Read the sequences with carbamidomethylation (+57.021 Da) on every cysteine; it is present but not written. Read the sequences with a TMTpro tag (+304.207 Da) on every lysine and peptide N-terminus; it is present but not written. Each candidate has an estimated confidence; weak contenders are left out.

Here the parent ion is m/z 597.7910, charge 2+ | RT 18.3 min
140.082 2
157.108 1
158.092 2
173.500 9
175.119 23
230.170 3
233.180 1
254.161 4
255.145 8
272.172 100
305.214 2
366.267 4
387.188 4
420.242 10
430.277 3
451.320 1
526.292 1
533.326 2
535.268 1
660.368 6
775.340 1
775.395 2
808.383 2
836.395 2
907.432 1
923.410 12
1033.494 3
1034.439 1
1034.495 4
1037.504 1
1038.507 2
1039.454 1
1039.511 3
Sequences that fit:
1. DICDDPR	confident, 98%
Error: +0.3 ppm
Explained intensity: 75%
Backbone bonds with an ion: 5 of 6
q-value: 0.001
Source protein: Calpain-5 (Capn5, Q8R4C0)
Position in protein: 56-62
Measured neutral mass: 1193.567 Da
Peak labels: y1 at 175.119; y2 at 272.172; y6 at 775.340; b1 at 420.242; b2 at 533.326; b4 at 808.383; b5 at 923.410; y1-H2O at 157.108; y1-NH3 at 158.092; y2-H2O at 254.161; y2-NH3 at 255.145; tag ion at 305.214

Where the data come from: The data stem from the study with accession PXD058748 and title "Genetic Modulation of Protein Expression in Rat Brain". Species: Rattus norvegicus. Sample details: material: whole brain. The protein sample was treated with trypsin for digestion. Measured on Orbitrap Fusion (HCD).